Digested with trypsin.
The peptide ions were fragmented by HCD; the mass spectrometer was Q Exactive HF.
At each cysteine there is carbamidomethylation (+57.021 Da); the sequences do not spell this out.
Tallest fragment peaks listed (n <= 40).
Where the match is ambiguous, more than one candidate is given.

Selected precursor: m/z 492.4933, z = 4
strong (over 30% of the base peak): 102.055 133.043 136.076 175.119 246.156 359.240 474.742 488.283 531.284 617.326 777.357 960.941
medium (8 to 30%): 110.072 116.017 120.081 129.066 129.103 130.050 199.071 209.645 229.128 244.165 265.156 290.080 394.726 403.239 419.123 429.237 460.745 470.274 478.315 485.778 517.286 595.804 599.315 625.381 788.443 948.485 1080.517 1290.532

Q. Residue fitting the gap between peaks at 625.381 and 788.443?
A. A gap of 163.062 fits tyrosine (Y), residue mass 163.063.

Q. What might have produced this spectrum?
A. KVHLFYCLECEELAR, probability 99%

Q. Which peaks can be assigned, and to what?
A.
y1+	175.12
y2+	246.16
y3+	359.24
y4+	488.28
y5+	617.33
y6+	777.36
b4+	478.32
b5+	625.38
b6+	788.44
b6++	394.73
b7++	474.74
b8++	531.28
b9++	595.80
y2-NH3+	229.13
y4-H2O+	470.27
y5-H2O+	599.32
EC internal	290.08
ECE internal	419.12
immonium E	102.06
immonium H	110.07
immonium F	120.08
immonium C(cam)	133.04
immonium Y	136.08